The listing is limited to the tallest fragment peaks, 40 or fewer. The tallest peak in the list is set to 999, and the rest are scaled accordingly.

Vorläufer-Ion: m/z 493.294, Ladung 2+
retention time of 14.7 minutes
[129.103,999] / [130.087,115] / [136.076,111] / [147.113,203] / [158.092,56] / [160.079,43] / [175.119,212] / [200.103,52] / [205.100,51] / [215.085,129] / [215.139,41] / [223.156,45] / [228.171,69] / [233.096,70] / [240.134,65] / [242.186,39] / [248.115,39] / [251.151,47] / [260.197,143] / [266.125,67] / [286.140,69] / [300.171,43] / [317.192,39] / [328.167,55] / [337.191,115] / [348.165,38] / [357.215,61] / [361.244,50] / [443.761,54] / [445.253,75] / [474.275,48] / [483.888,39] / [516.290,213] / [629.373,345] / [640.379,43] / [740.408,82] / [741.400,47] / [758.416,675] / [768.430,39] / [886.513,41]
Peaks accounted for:
175.12 → y1 +R
317.19 → y3 +AA
445.25 → y4 +Q
516.29 → y5 +A
629.37 → y6 +L
758.42 → y7 +E
886.51 → y8 +K
443.76 → y8^2+
228.17 → b2 +VK
357.22 → b3 +E
158.09 → y1-NH3
300.17 → y3-NH3
740.41 → y7-H2O
200.10 → int AQ
Peptide call: VKELAQAAR - firm, 99%
Modifications: none | Matched intensity: 42% | Cleavages seen: 7 of 8 | From protein: Ubinuclein-1 (UBN1, Q9NPG3) | Location: 365-373 | Neutral mass: 984.573 Da

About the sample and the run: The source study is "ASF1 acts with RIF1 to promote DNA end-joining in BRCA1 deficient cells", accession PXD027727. The specimen is from Homo sapiens. The sample: strain: HEK293T; material: cells; genotype: overexpression of SFB-tagged ASF1A; treatment: bait: SFB-ASF1A; extract: tandem affinity purification. Digestion: trypsin. Data were collected with HCD fragmentation on Q Exactive HF.